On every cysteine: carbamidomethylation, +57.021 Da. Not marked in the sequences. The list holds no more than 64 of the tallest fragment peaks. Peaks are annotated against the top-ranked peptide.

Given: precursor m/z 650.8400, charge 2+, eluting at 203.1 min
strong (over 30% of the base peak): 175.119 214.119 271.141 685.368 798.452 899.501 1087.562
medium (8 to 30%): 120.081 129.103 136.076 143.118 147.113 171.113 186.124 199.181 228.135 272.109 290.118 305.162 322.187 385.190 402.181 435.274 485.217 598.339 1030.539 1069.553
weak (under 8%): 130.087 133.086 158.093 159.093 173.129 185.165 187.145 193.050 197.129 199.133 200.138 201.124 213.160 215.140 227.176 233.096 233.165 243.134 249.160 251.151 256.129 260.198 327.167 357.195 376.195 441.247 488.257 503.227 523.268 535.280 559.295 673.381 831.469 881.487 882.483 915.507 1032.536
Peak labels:
271.141: b3
899.501: y7
685.368: y5
798.452: y6
214.119: b2
1087.562: y9
175.119: y1
120.081: immonium F
598.339: y4
1030.539: y8
136.076: immonium Y
322.187: y2
485.217: b5-H2O
435.274: y3
272.109: int. GMT-H2O
186.124: a2
143.118: int. LG-CO
171.113: int. LG
402.181: b4
1069.553: y9-H2O
305.162: y2-NH3
290.118: int. GMT
187.145: int. TL-CO
503.227: b5
201.124: int. LS
215.140: int. TL
173.129: int. LS-CO
441.247: y7-H2O^2
158.093: y1-NH3
233.096: int. MT
197.129: int. TL-H2O
882.483: y7-H2O 13C
881.487: y7-H2O
535.280: y9-H2O^2
Top hit: (carb)-GLGMTLSYLFR, 99%
Modifications: carbamylation on the N-terminus; Precursor mass error: +0.7 ppm; Intensity explained: 80%; Source protein: NADH dehydrogenase [ubiquinone] iron-sulfur protein 8, mitochondrial (NDUFS8, O00217); Residues: 67-77; Taxon: Homo sapiens; Observed mass: 1299.665 Da

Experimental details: Organism: Homo sapiens. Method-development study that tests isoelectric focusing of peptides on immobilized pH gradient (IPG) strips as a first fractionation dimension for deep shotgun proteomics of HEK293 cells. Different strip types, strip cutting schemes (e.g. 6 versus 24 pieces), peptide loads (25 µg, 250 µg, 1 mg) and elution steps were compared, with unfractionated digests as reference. Sample details: run type: fraction series; strain: HEK293; material: cells; dose: 250 µg peptide; fraction: 04. The digest was prepared with trypsin. Fragmentation method: HCD.